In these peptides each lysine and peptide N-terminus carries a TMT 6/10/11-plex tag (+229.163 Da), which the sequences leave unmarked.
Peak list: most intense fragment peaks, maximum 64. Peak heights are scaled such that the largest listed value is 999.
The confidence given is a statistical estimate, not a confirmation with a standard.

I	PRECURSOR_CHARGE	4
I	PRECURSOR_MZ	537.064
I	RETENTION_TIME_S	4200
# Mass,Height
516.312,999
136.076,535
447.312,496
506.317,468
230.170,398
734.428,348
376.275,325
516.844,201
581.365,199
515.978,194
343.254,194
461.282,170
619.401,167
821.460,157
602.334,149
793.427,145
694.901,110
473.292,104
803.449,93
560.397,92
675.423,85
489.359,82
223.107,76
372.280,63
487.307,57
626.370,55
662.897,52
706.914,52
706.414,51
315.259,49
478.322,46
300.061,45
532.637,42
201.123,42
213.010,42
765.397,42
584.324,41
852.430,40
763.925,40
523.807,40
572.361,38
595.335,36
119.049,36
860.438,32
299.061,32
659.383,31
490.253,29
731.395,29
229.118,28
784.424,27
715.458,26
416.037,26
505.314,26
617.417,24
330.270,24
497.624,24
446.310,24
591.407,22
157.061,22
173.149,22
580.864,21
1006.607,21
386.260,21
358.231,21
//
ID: LYIDSYEKDLAK
Assignment confidence: 99%
Next best: none in contention
Formula: C91[13C]12H164N17[15N]3O28
Calculated monoisotopic mass: 2144.2338 Da
Bond coverage: 11 of 11
Protein: Phosphoglucomutase-1 (PGM1, F6X8Q2)
Measured neutral mass: 2144.227 Da
Peak assignments:
immonium Y: 136.076
internal ID-CO: 201.123
internal ID: 229.118
tag ion: 230.170
a1: 315.259
b1: 343.254
y1: 376.275
y2: 447.312
internal KD: 473.292
a2: 478.322
internal EK: 487.307
b2: 506.317
y5^2: 516.844
y3: 560.397
y6-H2O^2: 572.361
y6^2: 581.365
internal EKD-H2O: 584.324
a3: 591.407
internal EKD: 602.334
b3: 619.401
y7^2: 662.897
y4: 675.423
y8^2: 706.414
y8^2 M+1: 706.914
b4: 734.428
y9^2: 763.925
internal YEKD: 765.397
b9-H2O^2: 784.424
b9^2: 793.427
b5-H2O: 803.449
b5: 821.460

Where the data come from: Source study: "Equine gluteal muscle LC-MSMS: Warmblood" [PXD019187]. The sample was taken from Equus caballus. Conditions of this sample: strain: Warmblood; material: gluteus medius muscle; mixed groups: myofibrillar myopathy and control horses in one TMT10 set; extract: RIPA buffer protein extract, tryptic peptides. The digest was prepared with trypsin. For these measurements the instrument was Q Exactive HF.